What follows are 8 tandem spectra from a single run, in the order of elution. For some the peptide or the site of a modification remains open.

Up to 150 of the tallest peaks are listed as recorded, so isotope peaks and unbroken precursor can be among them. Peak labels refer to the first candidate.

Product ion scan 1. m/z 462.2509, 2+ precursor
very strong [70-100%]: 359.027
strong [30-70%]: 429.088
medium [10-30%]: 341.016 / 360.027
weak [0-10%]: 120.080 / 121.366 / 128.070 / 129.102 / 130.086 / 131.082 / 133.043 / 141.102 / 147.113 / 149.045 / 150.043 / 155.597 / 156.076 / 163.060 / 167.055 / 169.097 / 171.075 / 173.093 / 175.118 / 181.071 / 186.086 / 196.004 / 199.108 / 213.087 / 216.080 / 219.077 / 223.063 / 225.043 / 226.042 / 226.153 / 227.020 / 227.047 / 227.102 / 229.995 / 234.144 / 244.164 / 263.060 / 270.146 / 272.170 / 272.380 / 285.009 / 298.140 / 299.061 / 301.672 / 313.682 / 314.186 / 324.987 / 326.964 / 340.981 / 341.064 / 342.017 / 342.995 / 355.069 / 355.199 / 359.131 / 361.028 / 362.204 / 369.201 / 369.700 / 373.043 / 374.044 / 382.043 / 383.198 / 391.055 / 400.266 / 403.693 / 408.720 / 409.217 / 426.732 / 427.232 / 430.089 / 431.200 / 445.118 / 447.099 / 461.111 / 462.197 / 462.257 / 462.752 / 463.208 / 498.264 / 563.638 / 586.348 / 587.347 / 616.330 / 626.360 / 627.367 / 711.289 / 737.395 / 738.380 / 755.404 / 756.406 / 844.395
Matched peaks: 129.10 (y1-H2O), 130.09 (y1-NH3), 141.10 (a2), 147.11 (y1), 169.10 (b2), 226.15 (y2-H2O), 244.16 (y2), 270.15 (a3), 298.14 (b3), 313.68 (y5++), 314.19 (y5++ isotope), 369.20 (y6-H2O++), 369.70 (y6-H2O++ isotope), 400.27 (y3), 426.73 (y7++), 427.23 (y7++ isotope), 626.36 (y5), 627.37 (y5 isotope), 737.40 (y6-H2O), 738.38 (y6-NH3), 755.40 (y6), 756.41 (y6 isotope)
Sequence: APEPERPK - 70%

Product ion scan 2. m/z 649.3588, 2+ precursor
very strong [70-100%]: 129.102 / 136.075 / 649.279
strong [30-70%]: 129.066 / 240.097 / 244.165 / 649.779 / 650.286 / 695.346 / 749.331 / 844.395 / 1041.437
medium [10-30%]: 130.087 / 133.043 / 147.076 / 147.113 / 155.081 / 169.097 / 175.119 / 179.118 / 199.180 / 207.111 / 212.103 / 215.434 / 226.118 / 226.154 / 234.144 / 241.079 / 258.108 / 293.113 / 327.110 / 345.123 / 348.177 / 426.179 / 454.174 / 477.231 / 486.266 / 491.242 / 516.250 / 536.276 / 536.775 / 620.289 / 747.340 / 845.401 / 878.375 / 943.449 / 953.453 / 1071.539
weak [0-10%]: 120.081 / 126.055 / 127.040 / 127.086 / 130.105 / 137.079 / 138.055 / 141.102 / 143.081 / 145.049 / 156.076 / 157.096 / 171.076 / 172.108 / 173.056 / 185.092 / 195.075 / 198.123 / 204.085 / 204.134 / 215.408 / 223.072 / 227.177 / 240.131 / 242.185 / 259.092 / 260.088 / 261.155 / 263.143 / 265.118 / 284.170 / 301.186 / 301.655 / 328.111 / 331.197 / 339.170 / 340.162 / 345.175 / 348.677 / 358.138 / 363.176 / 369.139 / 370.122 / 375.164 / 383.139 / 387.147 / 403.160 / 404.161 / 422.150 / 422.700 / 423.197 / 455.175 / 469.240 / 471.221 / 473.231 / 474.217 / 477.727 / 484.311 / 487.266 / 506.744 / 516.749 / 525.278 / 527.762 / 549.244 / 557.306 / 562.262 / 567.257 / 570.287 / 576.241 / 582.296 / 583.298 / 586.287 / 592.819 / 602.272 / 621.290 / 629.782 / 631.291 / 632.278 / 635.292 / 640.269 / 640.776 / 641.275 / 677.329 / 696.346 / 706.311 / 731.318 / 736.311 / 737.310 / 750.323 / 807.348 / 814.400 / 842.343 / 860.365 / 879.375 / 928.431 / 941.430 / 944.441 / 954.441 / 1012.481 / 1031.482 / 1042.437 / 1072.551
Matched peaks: 129.10 (y1-H2O), 130.09 (y1-NH3), 130.11 (y1-H2O isotope), 147.11 (y1), 199.18 (a2), 227.18 (b2), 261.16 (y2), 469.24 (y4-NH3), 484.31 (b4), 486.27 (y4), 487.27 (y4 isotope), 527.76 (y9-NH3++), 536.28 (y9++), 536.78 (y9++ isotope), 557.31 (y5), 592.82 (y10++), 814.40 (y7), 943.45 (y8), 1071.54 (y9), 1072.55 (y9 isotope)
Sequence: LLKEEQAPQNK - 90%
Formula: C56H96N16O19
Calculated monoisotopic mass: 1296.7038 Da
Error: -0.6 ppm

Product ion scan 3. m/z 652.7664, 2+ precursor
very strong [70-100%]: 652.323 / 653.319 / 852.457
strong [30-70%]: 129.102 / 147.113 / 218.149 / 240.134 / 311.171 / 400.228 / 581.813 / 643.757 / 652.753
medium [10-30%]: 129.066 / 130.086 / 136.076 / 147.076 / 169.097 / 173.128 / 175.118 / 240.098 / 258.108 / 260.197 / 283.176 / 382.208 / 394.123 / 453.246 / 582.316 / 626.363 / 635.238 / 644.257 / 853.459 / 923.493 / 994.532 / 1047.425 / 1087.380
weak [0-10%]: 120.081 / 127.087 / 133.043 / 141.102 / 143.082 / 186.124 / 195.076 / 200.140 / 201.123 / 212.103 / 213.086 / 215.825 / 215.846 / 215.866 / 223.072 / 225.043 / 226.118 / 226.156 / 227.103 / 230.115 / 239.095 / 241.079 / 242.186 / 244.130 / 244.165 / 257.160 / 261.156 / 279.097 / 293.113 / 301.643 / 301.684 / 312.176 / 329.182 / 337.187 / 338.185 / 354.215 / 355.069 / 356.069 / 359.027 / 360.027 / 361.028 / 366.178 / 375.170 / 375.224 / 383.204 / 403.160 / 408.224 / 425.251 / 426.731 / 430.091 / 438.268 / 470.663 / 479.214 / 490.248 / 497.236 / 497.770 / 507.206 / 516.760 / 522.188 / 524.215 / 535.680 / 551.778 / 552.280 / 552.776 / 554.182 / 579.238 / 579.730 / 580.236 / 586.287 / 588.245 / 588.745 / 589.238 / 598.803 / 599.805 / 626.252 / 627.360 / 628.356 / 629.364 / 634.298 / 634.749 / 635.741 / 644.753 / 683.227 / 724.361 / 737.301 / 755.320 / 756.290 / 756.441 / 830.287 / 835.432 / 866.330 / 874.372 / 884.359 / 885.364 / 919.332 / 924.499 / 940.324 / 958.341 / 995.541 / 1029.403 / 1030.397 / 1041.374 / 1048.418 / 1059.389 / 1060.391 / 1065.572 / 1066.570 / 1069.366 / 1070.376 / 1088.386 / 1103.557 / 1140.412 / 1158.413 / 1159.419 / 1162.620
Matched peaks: 129.10 (y1-H2O), 130.09 (y1-NH3), 136.08 (imm(Y)), 147.11 (y1), 200.14 (y2-H2O), 201.12 (y2-NH3), 218.15 (y2), 230.12 (a2), 240.10 (b2-H2O), 241.08 (b2-NH3), 258.11 (b2), 329.18 (y3-H2O), 403.16 (b3-H2O), 524.22 (y8++), 579.24 (y9-H2O++), 579.73 (y9-NH3++), 580.24 (y9-NH3++ isotope), 586.29 (y5-H2O), 588.25 (y9++), 588.75 (y9++ isotope), 643.76 (prec-H2O++), 644.26 (prec-H2O++ isotope), 644.75 (prec-H2O++ 2nd isotope), 683.23 (b5-H2O), 737.30 (y6-H2O), 755.32 (y6), 830.29 (b6), 884.36 (y7), 885.36 (y7 isotope), 940.32 (b7-H2O), 958.34 (b7), 1029.40 (y8-H2O), 1047.43 (y8), 1059.39 (a8), 1060.39 (a8 isotope), 1069.37 (b8-H2O), 1070.38 (b8-H2O isotope), 1087.38 (b8), 1088.39 (b8 isotope), 1140.41 (b9-H2O), 1158.41 (b9), 1159.42 (b9 isotope)
Sequence: EQYEEEQEAK with a sodium ion in place of a proton (+21.982 Da) (unlocalised) - 90%

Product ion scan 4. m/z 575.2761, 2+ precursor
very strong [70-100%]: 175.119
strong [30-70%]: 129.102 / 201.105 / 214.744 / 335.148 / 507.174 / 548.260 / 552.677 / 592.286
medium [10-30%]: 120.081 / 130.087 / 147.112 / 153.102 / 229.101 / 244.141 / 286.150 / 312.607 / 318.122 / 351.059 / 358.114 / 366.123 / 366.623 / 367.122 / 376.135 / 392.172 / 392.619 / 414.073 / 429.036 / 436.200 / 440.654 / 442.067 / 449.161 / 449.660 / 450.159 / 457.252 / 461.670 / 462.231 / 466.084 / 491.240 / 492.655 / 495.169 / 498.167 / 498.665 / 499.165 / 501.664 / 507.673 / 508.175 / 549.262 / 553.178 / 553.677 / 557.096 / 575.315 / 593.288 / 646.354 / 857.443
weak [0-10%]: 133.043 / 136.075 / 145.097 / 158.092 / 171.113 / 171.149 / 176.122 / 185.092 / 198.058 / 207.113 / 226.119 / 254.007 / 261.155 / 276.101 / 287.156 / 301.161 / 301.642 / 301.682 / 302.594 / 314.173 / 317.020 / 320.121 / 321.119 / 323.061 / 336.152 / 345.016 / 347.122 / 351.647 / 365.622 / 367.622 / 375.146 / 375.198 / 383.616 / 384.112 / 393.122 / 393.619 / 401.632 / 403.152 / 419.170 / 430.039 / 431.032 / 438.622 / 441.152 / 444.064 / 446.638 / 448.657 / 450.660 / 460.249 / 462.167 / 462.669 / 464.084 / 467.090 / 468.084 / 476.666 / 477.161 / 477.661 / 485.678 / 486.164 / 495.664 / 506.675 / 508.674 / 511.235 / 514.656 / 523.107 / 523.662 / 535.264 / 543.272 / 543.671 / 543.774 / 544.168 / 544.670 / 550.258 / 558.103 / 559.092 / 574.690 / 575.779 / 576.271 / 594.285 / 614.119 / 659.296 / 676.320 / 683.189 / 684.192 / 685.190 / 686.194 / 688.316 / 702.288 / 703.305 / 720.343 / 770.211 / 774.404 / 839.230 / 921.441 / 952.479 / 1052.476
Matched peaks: 129.10 (y1-H2O), 130.09 (y1-NH3), 147.11 (y1), 201.11 (a2), 229.10 (b2), 261.16 (y2), 375.20 (y3), 376.14 (b3), 462.23 (y4), 511.24 (b5-CH4SO), 543.27 (prec-CH4SO++), 543.77 (prec-CH4SO++ isotope), 646.35 (y6), 688.32 (b6), 774.40 (y7), 857.44 (y8-CH4SO), 921.44 (y8), 1052.48 (y9)
Sequence: PMM(ox)QAISNNK - 90%
Formula: C46H80N14O16S2
Calculated monoisotopic mass: 1148.5318 Da
Error: +5.1 ppm

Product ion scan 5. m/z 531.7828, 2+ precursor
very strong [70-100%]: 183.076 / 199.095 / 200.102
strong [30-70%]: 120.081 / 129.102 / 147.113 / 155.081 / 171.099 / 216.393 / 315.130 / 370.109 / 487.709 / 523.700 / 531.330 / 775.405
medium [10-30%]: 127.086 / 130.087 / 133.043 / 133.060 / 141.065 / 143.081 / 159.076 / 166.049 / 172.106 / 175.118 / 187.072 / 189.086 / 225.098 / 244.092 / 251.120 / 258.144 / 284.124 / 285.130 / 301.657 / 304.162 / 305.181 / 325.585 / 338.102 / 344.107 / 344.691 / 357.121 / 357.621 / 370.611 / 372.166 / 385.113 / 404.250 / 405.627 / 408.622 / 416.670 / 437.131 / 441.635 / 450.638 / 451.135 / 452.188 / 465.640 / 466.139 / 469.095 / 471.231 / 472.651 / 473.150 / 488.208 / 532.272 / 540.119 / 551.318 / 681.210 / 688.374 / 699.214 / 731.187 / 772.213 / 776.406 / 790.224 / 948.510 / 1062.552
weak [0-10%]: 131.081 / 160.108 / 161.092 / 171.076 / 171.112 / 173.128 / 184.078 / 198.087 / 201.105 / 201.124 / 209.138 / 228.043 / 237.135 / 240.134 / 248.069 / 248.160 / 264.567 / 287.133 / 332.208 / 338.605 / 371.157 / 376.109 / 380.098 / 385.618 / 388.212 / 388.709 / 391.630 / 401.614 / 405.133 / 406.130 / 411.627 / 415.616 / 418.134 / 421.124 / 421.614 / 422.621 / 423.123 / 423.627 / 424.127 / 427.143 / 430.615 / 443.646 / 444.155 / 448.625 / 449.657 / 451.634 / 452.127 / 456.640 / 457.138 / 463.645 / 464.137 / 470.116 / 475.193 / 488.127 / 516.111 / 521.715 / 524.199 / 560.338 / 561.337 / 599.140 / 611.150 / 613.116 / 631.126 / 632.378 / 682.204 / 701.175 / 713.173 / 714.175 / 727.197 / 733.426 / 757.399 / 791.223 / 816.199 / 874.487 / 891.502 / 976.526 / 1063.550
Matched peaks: 120.08 (imm(F)), 129.10 (y1-H2O), 130.09 (y1-NH3), 147.11 (y1), 161.09 (a2), 171.08 (b2-H2O), 189.09 (b2), 248.16 (y2), 305.18 (y3), 344.69 (y6++), 388.21 (y7++), 404.25 (y4), 551.32 (y5), 688.37 (y6), 757.40 (y7-H2O), 775.41 (y7), 776.41 (y7 isotope), 874.49 (y8), 1062.55 (prec), 1063.55 (prec isotope)
Sequence: STVSHFVGTK - 90%
Formula: C47H75N13O15
Calculated monoisotopic mass: 1061.5506 Da
Error: +0.5 ppm

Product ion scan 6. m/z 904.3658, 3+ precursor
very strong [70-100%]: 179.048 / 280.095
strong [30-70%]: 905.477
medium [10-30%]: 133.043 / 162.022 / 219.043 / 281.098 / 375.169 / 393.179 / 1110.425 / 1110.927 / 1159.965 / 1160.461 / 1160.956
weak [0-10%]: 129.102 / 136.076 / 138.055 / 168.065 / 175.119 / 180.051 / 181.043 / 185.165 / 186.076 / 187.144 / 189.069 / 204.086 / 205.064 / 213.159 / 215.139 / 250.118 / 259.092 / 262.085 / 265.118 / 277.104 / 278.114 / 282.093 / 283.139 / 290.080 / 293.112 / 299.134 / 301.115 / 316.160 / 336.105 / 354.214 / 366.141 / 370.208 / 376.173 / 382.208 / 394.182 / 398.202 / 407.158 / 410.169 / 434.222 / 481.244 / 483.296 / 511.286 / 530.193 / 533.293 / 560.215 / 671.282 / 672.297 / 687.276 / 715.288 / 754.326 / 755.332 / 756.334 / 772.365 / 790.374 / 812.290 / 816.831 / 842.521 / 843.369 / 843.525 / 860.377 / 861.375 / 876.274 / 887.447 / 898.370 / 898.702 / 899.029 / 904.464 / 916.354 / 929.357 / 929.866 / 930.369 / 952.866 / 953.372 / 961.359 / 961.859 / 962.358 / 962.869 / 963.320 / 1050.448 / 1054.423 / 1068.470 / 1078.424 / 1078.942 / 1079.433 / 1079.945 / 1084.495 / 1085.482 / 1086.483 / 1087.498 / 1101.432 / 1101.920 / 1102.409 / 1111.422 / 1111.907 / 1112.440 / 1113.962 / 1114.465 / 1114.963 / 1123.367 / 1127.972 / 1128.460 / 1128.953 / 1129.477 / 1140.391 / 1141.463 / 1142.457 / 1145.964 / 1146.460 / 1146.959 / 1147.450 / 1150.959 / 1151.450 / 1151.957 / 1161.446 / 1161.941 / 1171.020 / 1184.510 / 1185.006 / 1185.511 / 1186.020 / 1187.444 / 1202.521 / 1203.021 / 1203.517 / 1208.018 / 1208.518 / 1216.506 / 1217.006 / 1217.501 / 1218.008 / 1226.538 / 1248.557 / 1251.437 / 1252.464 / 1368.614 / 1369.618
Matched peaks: 133.04 (imm(C(cam))), 179.05 (y1), 180.05 (y1 isotope), 185.17 (internal-VL-CO), 187.14 (internal-LT-CO), 189.07 (b2), 213.16 (internal-VL), 215.14 (internal-LT), 262.09 (y2-H2O), 280.10 (y2), 281.10 (y2 isotope), 283.14 (internal-PGQ), 290.08 (internal-C(cam)E), 299.13 (internal-PSGG), 336.11 (b3), 375.17 (y3-H2O), 376.17 (y3-H2O isotope), 382.21 (internal-PGQV), 393.18 (y3), 394.18 (y3 isotope), 398.20 (internal-PSGGV), 511.29 (internal-PSGGVL), 671.28 (internal-PGQVC(cam)E), 772.37 (y8-H2O), 790.37 (y8), 816.83 (b14++), 876.27 (b7), 898.37 (prec-H2O+++), 898.70 (prec-H2O+++ isotope), 899.03 (prec-H2O+++ 2nd isotope), 961.36 (b16++), 961.86 (b16++ isotope), 962.36 (b16++ 2nd isotope), 963.32 (b8), 1101.43 (b20-H2O++), 1101.92 (b20-NH3++), 1110.43 (b20++), 1110.93 (b20++ isotope), 1111.42 (b20++ 2nd isotope), 1150.96 (b21-H2O++), 1159.97 (b21++), 1160.46 (b21++ isotope), 1160.96 (b21++ 2nd isotope), 1187.44 (b10-CH4SO), 1216.51 (b22++), 1217.01 (b22++ isotope), 1217.50 (b22++ 2nd isotope), 1218.01 (b22++ 3rd isotope), 1251.44 (b10)
Sequence: GMM(ox)C(cam)QDHSC(cam)KPGQVC(cam)EPSGGVLTC(cam) - 50%; or GM(ox)MC(cam)QDHSC(cam)KPGQVC(cam)EPSGGVLTC(cam) - 40%

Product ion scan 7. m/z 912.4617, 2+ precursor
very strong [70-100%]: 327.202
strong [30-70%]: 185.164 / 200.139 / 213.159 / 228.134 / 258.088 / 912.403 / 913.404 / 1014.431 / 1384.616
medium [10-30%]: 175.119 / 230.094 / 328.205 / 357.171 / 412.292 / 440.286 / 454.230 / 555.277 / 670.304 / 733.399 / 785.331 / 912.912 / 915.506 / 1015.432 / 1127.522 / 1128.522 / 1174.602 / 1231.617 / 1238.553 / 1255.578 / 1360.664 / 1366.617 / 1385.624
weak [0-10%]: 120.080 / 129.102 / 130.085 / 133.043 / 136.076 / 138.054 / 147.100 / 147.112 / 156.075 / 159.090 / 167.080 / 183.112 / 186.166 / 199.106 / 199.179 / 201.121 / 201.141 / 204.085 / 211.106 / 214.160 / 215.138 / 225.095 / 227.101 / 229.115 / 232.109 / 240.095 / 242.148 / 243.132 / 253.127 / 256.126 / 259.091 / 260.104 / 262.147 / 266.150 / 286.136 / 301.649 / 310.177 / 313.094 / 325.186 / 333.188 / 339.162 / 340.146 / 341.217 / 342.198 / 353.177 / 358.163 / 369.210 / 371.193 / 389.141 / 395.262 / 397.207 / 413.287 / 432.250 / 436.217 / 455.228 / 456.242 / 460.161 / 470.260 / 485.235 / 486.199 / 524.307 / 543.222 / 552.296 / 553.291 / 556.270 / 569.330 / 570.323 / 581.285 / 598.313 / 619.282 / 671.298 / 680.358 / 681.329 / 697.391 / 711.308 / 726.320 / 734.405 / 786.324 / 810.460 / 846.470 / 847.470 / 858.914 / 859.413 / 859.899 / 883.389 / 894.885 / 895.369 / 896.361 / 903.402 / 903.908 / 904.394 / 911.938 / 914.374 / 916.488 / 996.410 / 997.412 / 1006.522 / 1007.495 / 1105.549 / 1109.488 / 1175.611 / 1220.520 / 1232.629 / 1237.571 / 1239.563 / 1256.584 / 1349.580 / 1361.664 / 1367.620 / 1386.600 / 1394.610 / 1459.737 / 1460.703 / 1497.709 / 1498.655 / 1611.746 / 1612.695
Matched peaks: 129.10 (y1-H2O), 130.09 (y1-NH3), 136.08 (imm(Y)), 147.11 (y1), 185.16 (a2), 186.17 (a2 isotope), 200.14 (internal-IN-CO), 201.14 (internal-IN-CO isotope), 213.16 (b2), 215.14 (internal-LT), 228.13 (internal-IN), 242.15 (internal-QL), 243.13 (internal-IE), 310.18 (y2), 327.20 (b3), 328.21 (b3 isotope), 341.22 (internal-INI), 371.19 (internal-IEQ), 397.21 (y3), 412.29 (a4), 436.22 (y4-H2O), 440.29 (b4), 454.23 (y4), 470.26 (internal-INIE), 485.24 (internal-NIEQ), 552.30 (b5-NH3), 555.28 (y5), 569.33 (b5), 619.28 (y11-H2O++), 670.30 (y6), 680.36 (b6-NH3), 697.39 (b6), 785.33 (y7), 895.37 (y8-H2O), 896.36 (y8-NH3), 1014.43 (y9), 1015.43 (y9 isotope), 1127.52 (y10), 1128.52 (y10 isotope), 1237.57 (y11-H2O), 1238.55 (y11-NH3), 1239.56 (y11-NH3 isotope), 1255.58 (y11), 1256.58 (y11 isotope), 1366.62 (y12-H2O), 1367.62 (y12-H2O isotope), 1384.62 (y12), 1385.62 (y12 isotope), 1497.71 (y13), 1611.75 (y14)
Sequence: VINIEQLTQDDTGSYK - 90%
Formula: C78H126N20O30
Calculated monoisotopic mass: 1822.8949 Da
Error: +7.7 ppm

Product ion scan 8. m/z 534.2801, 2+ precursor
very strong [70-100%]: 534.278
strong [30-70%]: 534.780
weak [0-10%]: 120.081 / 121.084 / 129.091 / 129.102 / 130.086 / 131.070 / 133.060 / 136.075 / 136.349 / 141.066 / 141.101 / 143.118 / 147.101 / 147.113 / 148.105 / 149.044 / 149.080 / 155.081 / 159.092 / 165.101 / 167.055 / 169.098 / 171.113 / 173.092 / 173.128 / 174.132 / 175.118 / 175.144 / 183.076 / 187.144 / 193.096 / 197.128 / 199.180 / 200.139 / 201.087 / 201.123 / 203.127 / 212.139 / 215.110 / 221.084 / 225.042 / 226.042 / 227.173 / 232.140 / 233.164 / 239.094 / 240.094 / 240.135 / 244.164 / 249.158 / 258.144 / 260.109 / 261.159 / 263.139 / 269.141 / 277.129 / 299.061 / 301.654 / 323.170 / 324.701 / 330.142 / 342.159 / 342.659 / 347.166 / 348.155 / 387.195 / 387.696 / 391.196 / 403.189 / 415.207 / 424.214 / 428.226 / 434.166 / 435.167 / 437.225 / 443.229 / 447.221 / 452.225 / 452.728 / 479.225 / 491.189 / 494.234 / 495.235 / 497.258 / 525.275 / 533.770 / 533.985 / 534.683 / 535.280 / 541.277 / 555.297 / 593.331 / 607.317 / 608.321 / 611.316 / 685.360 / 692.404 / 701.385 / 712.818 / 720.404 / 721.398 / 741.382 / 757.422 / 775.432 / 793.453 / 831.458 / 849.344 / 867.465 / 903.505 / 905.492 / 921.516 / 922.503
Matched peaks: 120.08 (imm(F)), 121.08 (imm(F) isotope), 173.09 (a2), 175.12 (y1), 183.08 (b2-H2O), 201.09 (b2), 330.14 (b3-H2O), 347.17 (y2), 348.16 (b3), 443.23 (b4-H2O), 494.23 (y3), 495.24 (y3 isotope), 525.28 (prec-H2O++), 534.28 (prec++), 534.78 (prec++ isotope), 535.28 (prec++ 2nd isotope), 607.32 (y4), 608.32 (y4 isotope), 720.40 (y5), 721.40 (b6), 867.47 (y6)
Sequence: EAFLLFD(cam)R - 70%

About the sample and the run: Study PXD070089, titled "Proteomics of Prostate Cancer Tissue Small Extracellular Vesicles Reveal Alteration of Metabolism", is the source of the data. Material from Mus musculus was analysed. The proteins underwent trypsin digestion. MS2 spectra: HCD, acquired on Q Exactive HF.